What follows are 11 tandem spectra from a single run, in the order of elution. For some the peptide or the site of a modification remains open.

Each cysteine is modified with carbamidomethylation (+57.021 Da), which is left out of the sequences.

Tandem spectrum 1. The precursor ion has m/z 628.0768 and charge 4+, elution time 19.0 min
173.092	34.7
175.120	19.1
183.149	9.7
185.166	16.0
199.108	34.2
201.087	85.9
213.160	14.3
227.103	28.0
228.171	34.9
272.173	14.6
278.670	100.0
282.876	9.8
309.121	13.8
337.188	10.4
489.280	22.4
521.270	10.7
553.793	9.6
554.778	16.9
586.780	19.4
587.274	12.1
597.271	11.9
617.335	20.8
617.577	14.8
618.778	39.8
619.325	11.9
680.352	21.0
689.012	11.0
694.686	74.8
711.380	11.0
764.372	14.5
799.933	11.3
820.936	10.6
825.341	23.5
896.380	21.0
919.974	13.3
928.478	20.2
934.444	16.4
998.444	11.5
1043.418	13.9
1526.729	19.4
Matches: {"AEVKPESQTTTQRPQR(+0.98)DQRPR": "likely", "AEVKPESQTTTQRPQRDQR(+0.98)PR": "long shot"}
The peaks do not settle the modification site.
Assignments for the leading candidate:
173.092	34.7 (a2)
175.120	19.1 (y1)
183.149	9.7 (?)
185.166	16.0 (?)
199.108	34.2 (int(PE-CO))
201.087	85.9 (b2)
213.160	14.3 (?)
227.103	28.0 (int(PE))
228.171	34.9 (int(VK))
272.173	14.6 (y2)
278.670	100.0 (y4++)
282.876	9.8 (?)
309.121	13.8 (?)
337.188	10.4 (?)
489.280	22.4 (?)
521.270	10.7 (?)
553.793	9.6 (?)
554.778	16.9 (?)
586.780	19.4 (?)
587.274	12.1 (?)
597.271	11.9 (?)
617.335	20.8 (?)
617.577	14.8 (?)
618.778	39.8 (?)
619.325	11.9 (y15+++)
680.352	21.0 (?)
689.012	11.0 (?)
694.686	74.8 (b18+++)
711.380	11.0 (y11-NH3++)
764.372	14.5 (?)
799.933	11.3 (?)
820.936	10.6 (y13++)
825.341	23.5 (?)
896.380	21.0 (?)
919.974	13.3 (b16++)
928.478	20.2 (y15++)
934.444	16.4 (?)
998.444	11.5 (?)
1043.418	13.9 (?)
1526.729	19.4 (?)

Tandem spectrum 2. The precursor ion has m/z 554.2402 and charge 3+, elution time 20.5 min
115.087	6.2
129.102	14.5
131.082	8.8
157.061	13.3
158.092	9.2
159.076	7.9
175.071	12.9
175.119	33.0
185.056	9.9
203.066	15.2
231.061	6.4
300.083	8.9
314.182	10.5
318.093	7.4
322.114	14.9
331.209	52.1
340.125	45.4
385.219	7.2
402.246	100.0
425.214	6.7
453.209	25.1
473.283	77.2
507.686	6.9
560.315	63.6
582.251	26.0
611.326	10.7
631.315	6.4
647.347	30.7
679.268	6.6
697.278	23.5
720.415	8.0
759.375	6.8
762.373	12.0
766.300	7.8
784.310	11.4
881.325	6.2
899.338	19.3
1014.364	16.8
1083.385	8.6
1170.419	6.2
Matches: {"SDHIEDSDDSSAAGVR": "likely"}
Assignments:
115.087	6.2 (?)
129.102	14.5 (?)
131.082	8.8 (int(SA-CO))
157.061	13.3 (?)
158.092	9.2 (y1-NH3)
159.076	7.9 (int(SA))
175.071	12.9 (a2)
175.119	33.0 (y1)
185.056	9.9 (b2-H2O)
203.066	15.2 (b2)
231.061	6.4 (int(DD))
300.083	8.9 (int(DSD-H2O))
314.182	10.5 (y3-NH3)
318.093	7.4 (int(DSD))
322.114	14.9 (b3-H2O)
331.209	52.1 (y3)
340.125	45.4 (b3)
385.219	7.2 (y4-NH3)
402.246	100.0 (y4)
425.214	6.7 (a4)
453.209	25.1 (b4)
473.283	77.2 (y5)
507.686	6.9 (b9++)
560.315	63.6 (y6)
582.251	26.0 (b5)
611.326	10.7 (?)
631.315	6.4 (?)
647.347	30.7 (y7)
679.268	6.6 (b6-H2O)
697.278	23.5 (b6)
720.415	8.0 (?)
759.375	6.8 (?)
762.373	12.0 (y8)
766.300	7.8 (b7-H2O)
784.310	11.4 (b7)
881.325	6.2 (b8-H2O)
899.338	19.3 (b8)
1014.364	16.8 (b9)
1083.385	8.6 (b10-H2O)
1170.419	6.2 (b11-H2O)

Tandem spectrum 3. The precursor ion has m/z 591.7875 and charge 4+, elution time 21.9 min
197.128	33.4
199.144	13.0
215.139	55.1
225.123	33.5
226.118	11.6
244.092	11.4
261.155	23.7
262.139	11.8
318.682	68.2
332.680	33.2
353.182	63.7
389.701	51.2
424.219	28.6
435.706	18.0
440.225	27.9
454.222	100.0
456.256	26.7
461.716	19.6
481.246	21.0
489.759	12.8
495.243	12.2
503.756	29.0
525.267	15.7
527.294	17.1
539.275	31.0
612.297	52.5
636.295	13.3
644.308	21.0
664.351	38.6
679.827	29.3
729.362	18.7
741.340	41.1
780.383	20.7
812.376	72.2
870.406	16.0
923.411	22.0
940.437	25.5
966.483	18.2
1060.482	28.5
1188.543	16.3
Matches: {"AIRDAHNEVAVQGQCRPEADK": "very likely"}
Share of listed intensity explained: 39%
Assignments:
197.128	33.4 (?)
199.144	13.0 (?)
215.139	55.1 (?)
225.123	33.5 (?)
226.118	11.6 (?)
244.092	11.4 (?)
261.155	23.7 (?)
262.139	11.8 (y2)
318.682	68.2 (?)
332.680	33.2 (b6++)
353.182	63.7 (?)
389.701	51.2 (b7++)
424.219	28.6 (?)
435.706	18.0 (?)
440.225	27.9 (?)
454.222	100.0 (b8++)
456.256	26.7 (b4)
461.716	19.6 (?)
481.246	21.0 (?)
489.759	12.8 (?)
495.243	12.2 (b9-NH3++)
503.756	29.0 (b9++)
525.267	15.7 (?)
527.294	17.1 (b5)
539.275	31.0 (b10++)
612.297	52.5 (?)
636.295	13.3 (?)
644.308	21.0 (y11++)
664.351	38.6 (b6)
679.827	29.3 (y12++)
729.362	18.7 (y13++)
741.340	41.1 (?)
780.383	20.7 (?)
812.376	72.2 (?)
870.406	16.0 (?)
923.411	22.0 (?)
940.437	25.5 (?)
966.483	18.2 (?)
1060.482	28.5 (y9)
1188.543	16.3 (y10)

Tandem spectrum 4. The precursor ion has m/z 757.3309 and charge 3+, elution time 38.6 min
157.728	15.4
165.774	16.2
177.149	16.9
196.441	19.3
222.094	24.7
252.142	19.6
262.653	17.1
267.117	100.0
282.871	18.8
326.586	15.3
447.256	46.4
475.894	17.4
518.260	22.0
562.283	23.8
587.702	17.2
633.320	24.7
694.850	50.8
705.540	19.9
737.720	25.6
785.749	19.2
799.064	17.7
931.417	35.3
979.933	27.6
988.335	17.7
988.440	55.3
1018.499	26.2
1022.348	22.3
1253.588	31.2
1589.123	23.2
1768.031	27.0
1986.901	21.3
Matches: {"MYNDDQDSFVRHEAN(+0.98)GSGVK": "very likely"}
Share of listed intensity explained: 44%
Assignments:
157.728	15.4 (?)
165.774	16.2 (?)
177.149	16.9 (?)
196.441	19.3 (?)
222.094	24.7 (?)
252.142	19.6 (?)
262.653	17.1 (?)
267.117	100.0 (a2)
282.871	18.8 (?)
326.586	15.3 (?)
447.256	46.4 (y5)
475.894	17.4 (?)
518.260	22.0 (?)
562.283	23.8 (y6)
587.702	17.2 (?)
633.320	24.7 (y7)
694.850	50.8 (y13++)
705.540	19.9 (?)
737.720	25.6 (?)
785.749	19.2 (?)
799.064	17.7 (?)
931.417	35.3 (y17++)
979.933	27.6 (y18-NH3++)
988.335	17.7 (?)
988.440	55.3 (y18++)
1018.499	26.2 (?)
1022.348	22.3 (?)
1253.588	31.2 (?)
1589.123	23.2 (?)
1768.031	27.0 (?)
1986.901	21.3 (?)

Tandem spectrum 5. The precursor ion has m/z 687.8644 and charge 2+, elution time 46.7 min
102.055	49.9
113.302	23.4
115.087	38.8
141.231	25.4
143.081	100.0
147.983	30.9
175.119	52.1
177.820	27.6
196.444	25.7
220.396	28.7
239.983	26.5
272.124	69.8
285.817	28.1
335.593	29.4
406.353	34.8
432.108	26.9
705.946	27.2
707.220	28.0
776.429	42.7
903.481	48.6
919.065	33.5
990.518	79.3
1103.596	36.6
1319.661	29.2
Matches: {"AAELSQ(+0.98)SQGTIIR": "toss-up", "AAELSQSQ(+0.98)GTIIR": "long shot"}
The peaks do not settle the modification site.
Assignments for the leading candidate:
102.055	49.9 (Imm-E)
113.302	23.4 (?)
115.087	38.8 (a2)
141.231	25.4 (?)
143.081	100.0 (b2)
147.983	30.9 (?)
175.119	52.1 (y1)
177.820	27.6 (?)
196.444	25.7 (?)
220.396	28.7 (?)
239.983	26.5 (?)
272.124	69.8 (b3)
285.817	28.1 (?)
335.593	29.4 (?)
406.353	34.8 (?)
432.108	26.9 (?)
705.946	27.2 (?)
707.220	28.0 (?)
776.429	42.7 (?)
903.481	48.6 (y8)
919.065	33.5 (?)
990.518	79.3 (y9)
1103.596	36.6 (y10)
1319.661	29.2 (?)

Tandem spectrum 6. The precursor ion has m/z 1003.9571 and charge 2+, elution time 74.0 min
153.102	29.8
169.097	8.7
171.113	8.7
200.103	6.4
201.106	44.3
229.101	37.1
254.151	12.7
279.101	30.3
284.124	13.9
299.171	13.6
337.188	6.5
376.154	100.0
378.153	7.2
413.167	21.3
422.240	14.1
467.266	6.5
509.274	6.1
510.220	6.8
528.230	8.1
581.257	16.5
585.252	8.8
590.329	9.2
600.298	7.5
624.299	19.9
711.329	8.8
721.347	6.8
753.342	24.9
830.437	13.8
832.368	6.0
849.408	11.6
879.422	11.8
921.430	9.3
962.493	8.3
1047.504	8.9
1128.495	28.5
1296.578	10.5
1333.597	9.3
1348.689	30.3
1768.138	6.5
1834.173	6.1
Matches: {"VAQPADEPAPAGPVSDEPME": "very likely"}
Share of listed intensity explained: 56%
Termini: one end was not made by the enzyme
Assignments:
153.102	29.8 (b2-H2O)
169.097	8.7 (?)
171.113	8.7 (b2)
200.103	6.4 (?)
201.106	44.3 (?)
229.101	37.1 (?)
254.151	12.7 (int(GPV))
279.101	30.3 (y2)
284.124	13.9 (int(PAD))
299.171	13.6 (b3)
337.188	6.5 (int(PAPA))
376.154	100.0 (y3)
378.153	7.2 (?)
413.167	21.3 (int(PADE))
422.240	14.1 (int(PAGPV))
467.266	6.5 (b5)
509.274	6.1 (int(PAGPVS))
510.220	6.8 (int(PADEP))
528.230	8.1 (int(PVSDE))
581.257	16.5 (int(PADEPA))
585.252	8.8 (?)
590.329	9.2 (?)
600.298	7.5 (?)
624.299	19.9 (?)
711.329	8.8 (b7)
721.347	6.8 (?)
753.342	24.9 (?)
830.437	13.8 (?)
832.368	6.0 (?)
849.408	11.6 (?)
879.422	11.8 (b9)
921.430	9.3 (?)
962.493	8.3 (?)
1047.504	8.9 (b11)
1128.495	28.5 (y11)
1296.578	10.5 (y13)
1333.597	9.3 (?)
1348.689	30.3 (?)
1768.138	6.5 (?)
1834.173	6.1 (?)

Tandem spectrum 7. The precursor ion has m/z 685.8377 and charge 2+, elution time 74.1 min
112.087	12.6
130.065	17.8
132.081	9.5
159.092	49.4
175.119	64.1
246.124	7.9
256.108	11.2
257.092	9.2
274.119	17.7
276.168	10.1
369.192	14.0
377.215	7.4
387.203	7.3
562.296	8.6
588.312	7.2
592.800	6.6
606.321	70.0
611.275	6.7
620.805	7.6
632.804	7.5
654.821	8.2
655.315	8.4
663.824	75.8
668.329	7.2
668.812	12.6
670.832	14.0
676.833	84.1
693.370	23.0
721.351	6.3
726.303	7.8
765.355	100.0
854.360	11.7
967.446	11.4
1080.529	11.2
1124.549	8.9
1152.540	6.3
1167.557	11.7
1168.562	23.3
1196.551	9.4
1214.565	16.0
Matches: {"WSLLQDQTTTR plus a sodium ion in place of a proton (+21.982 Da), site not determined": "very likely"}
Assignments:
112.087	12.6 (Imm-R-NH3)
130.065	17.8 (?)
132.081	9.5 (?)
159.092	49.4 (Imm-W)
175.119	64.1 (y1)
246.124	7.9 (a2)
256.108	11.2 (b2-H2O)
257.092	9.2 (?)
274.119	17.7 (b2)
276.168	10.1 (y2)
369.192	14.0 (b3-H2O)
377.215	7.4 (y3)
387.203	7.3 (b3)
562.296	8.6 (?)
588.312	7.2 (y5-H2O)
592.800	6.6 (y10++)
606.321	70.0 (y5)
611.275	6.7 (?)
620.805	7.6 (?)
632.804	7.5 (?)
654.821	8.2 (?)
655.315	8.4 (?)
663.824	75.8 (?)
668.329	7.2 (?)
668.812	12.6 (?)
670.832	14.0 (?)
676.833	84.1 (precursor-H2O++)
693.370	23.0 (?)
721.351	6.3 (?)
726.303	7.8 (y6-NH3)
765.355	100.0 (b6)
854.360	11.7 (y7-NH3)
967.446	11.4 (y8-NH3)
1080.529	11.2 (y9-NH3)
1124.549	8.9 (?)
1152.540	6.3 (?)
1167.557	11.7 (y10-NH3)
1168.562	23.3 (a10)
1196.551	9.4 (b10)
1214.565	16.0 (?)

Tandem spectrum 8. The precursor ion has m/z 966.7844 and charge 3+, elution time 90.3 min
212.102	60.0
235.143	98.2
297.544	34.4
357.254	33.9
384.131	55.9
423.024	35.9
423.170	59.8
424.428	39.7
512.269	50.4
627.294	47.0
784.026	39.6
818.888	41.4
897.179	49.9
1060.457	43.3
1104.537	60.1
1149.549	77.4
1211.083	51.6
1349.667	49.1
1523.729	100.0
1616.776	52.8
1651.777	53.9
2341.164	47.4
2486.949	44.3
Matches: {"VYCGPNPSCLVQSSSLSNAHIDYTTK": "very likely"}
Share of listed intensity explained: 53%
Assignments:
212.102	60.0 (int(PN))
235.143	98.2 (a2)
297.544	34.4 (?)
357.254	33.9 (?)
384.131	55.9 (?)
423.024	35.9 (?)
423.170	59.8 (b3)
424.428	39.7 (?)
512.269	50.4 (y4)
627.294	47.0 (y5)
784.026	39.6 (?)
818.888	41.4 (?)
897.179	49.9 (?)
1060.457	43.3 (?)
1104.537	60.1 (y20++)
1149.549	77.4 (y10)
1211.083	51.6 (?)
1349.667	49.1 (y12)
1523.729	100.0 (y14)
1616.776	52.8 (?)
1651.777	53.9 (y15)
2341.164	47.4 (?)
2486.949	44.3 (?)

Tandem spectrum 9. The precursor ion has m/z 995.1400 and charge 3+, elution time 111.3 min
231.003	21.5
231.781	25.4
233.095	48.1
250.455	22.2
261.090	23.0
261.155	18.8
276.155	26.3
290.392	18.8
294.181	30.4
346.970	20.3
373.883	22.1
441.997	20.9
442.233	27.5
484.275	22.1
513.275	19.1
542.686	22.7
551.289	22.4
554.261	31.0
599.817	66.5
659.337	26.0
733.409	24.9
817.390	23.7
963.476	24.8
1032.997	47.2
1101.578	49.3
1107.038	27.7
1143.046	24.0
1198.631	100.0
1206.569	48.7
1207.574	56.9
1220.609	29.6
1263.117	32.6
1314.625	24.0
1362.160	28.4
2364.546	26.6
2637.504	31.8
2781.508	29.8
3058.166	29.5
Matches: {"MEPTIEAFPTTVSAQCPPAAEGTSLVEK, carrying a sodium ion in place of a proton (+21.982 Da) at an undetermined site": "toss-up"}
Assignments:
231.003	21.5 (?)
231.781	25.4 (?)
233.095	48.1 (a2)
250.455	22.2 (?)
261.090	23.0 (b2)
261.155	18.8 (?)
276.155	26.3 (y2)
290.392	18.8 (?)
294.181	30.4 (?)
346.970	20.3 (?)
373.883	22.1 (?)
441.997	20.9 (?)
442.233	27.5 (?)
484.275	22.1 (?)
513.275	19.1 (?)
542.686	22.7 (?)
551.289	22.4 (y11++)
554.261	31.0 (b5-H2O)
599.817	66.5 (y12++)
659.337	26.0 (?)
733.409	24.9 (y7)
817.390	23.7 (?)
963.476	24.8 (?)
1032.997	47.2 (?)
1101.578	49.3 (y11)
1107.038	27.7 (?)
1143.046	24.0 (?)
1198.631	100.0 (y12)
1206.569	48.7 (y23++)
1207.574	56.9 (?)
1220.609	29.6 (?)
1263.117	32.6 (y24++)
1314.625	24.0 (?)
1362.160	28.4 (y26++)
2364.546	26.6 (?)
2637.504	31.8 (?)
2781.508	29.8 (?)
3058.166	29.5 (?)

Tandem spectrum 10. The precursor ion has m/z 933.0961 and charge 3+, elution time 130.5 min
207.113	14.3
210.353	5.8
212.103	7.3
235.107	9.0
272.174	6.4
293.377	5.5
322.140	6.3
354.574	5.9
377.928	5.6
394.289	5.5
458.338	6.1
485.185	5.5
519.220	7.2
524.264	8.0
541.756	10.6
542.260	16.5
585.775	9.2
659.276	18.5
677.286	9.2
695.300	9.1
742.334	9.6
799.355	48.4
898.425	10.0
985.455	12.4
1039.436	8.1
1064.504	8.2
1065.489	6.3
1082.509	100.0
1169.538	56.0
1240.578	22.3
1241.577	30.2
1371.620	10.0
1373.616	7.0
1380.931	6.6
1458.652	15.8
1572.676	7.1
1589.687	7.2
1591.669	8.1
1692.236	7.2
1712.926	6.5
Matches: {"SFSSQSAIVGSRMSMASPSVGSMFMAR isolated at M+1": "very likely"}
Share of listed intensity explained: 78%
Assignments:
207.113	14.3 (a2)
210.353	5.8 (?)
212.103	7.3 (?)
235.107	9.0 (b2)
272.174	6.4 (?)
293.377	5.5 (?)
322.140	6.3 (b3)
354.574	5.9 (?)
377.928	5.6 (?)
394.289	5.5 (?)
458.338	6.1 (?)
485.185	5.5 (?)
519.220	7.2 (b5-H2O)
524.264	8.0 (y4)
541.756	10.6 (y10++)
542.260	16.5 (y10++ isotope)
585.775	9.2 (?)
659.276	18.5 (?)
677.286	9.2 (b7-H2O)
695.300	9.1 (b7)
742.334	9.6 (y6)
799.355	48.4 (y7)
898.425	10.0 (y8)
985.455	12.4 (y9)
1039.436	8.1 (?)
1064.504	8.2 (y10-H2O)
1065.489	6.3 (y10-NH3)
1082.509	100.0 (y10)
1169.538	56.0 (y11)
1240.578	22.3 (y12)
1241.577	30.2 (y12 isotope)
1371.620	10.0 (y13)
1373.616	7.0 (?)
1380.931	6.6 (?)
1458.652	15.8 (y14)
1572.676	7.1 (y15-NH3)
1589.687	7.2 (y15)
1591.669	8.1 (?)
1692.236	7.2 (?)
1712.926	6.5 (?)

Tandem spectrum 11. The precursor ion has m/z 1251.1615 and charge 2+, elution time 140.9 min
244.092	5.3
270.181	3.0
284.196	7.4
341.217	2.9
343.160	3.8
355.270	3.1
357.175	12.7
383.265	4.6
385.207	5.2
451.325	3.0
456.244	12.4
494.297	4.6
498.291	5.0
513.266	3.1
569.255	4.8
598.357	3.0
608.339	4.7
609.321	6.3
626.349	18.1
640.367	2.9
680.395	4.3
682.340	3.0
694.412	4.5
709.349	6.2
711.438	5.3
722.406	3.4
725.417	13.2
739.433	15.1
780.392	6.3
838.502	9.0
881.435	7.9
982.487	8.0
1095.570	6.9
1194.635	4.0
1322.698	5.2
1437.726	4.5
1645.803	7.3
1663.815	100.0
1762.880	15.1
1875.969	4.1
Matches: {"IGLVDQLVPEDQVLTTATQTMTK": "likely"}
Assignments:
244.092	5.3 (int(DQ))
270.181	3.0 (int(GLV))
284.196	7.4 (b3)
341.217	2.9 (int(QLV))
343.160	3.8 (int(VDQ))
355.270	3.1 (a4)
357.175	12.7 (int(DQL))
383.265	4.6 (b4)
385.207	5.2 (int(GLVD))
451.325	3.0 (?)
456.244	12.4 (int(LVDQ))
494.297	4.6 (?)
498.291	5.0 (b5)
513.266	3.1 (?)
569.255	4.8 (int(PEDQV))
598.357	3.0 (a6)
608.339	4.7 (b6-H2O)
609.321	6.3 (b6-NH3)
626.349	18.1 (b6)
640.367	2.9 (?)
680.395	4.3 (?)
682.340	3.0 (int(PEDQVL))
694.412	4.5 (?)
709.349	6.2 (y6)
711.438	5.3 (a7)
722.406	3.4 (b7-NH3)
725.417	13.2 (?)
739.433	15.1 (b7)
780.392	6.3 (y7)
838.502	9.0 (b8)
881.435	7.9 (y8)
982.487	8.0 (y9)
1095.570	6.9 (y10)
1194.635	4.0 (y11)
1322.698	5.2 (y12)
1437.726	4.5 (y13)
1645.803	7.3 (y15-H2O)
1663.815	100.0 (y15)
1762.880	15.1 (y16)
1875.969	4.1 (y17)

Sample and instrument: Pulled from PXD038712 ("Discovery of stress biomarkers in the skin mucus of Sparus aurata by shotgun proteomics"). The sample comes from Sparus aurata. Conditions of this sample: material: skin mucus; treatment: hypoxia. Enzyme: trypsin. Recorded on Q Exactive.